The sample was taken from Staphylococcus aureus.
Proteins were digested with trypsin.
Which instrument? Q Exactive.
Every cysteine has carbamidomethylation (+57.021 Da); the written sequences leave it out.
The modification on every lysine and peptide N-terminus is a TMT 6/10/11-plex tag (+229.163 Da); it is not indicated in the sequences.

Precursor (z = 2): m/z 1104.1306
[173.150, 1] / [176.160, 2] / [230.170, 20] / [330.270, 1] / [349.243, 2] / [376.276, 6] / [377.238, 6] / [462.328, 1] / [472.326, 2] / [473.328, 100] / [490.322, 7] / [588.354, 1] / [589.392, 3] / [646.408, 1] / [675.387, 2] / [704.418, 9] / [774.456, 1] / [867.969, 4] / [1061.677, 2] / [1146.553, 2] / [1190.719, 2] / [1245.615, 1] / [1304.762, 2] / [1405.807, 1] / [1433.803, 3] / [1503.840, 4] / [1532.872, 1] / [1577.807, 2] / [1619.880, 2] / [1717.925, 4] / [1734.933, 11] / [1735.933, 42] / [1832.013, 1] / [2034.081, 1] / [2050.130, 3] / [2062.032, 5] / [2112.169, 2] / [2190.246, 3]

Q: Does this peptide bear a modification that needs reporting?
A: No.

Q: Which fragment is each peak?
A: 376.28 is y_1, 473.33 is y_2, 588.35 is y_3, 675.39 is y_4, 774.46 is y_5, 1503.84 is y_9, 1717.93 is y_11, 377.24 is b_1, 490.32 is b_2, 589.39 is b_3, 704.42 is b_4, 1061.68 is b_5, 1190.72 is b_6, 1304.76 is b_7, 1433.80 is b_8, 1532.87 is b_9, 1734.93 is b_11, 867.97 is b_11 2+, 349.24 is a_1, 462.33 is a_2, 1405.81 is a_8, 230.17 is whole tag

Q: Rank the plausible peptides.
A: FIVDKENEVSDPK - very strong, 99%

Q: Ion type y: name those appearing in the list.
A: y1, y2, y3, y4, y5, y9 and y11.

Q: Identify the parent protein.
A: Cell division protein FtsA (ftsA, P63764), residues 131 to 143.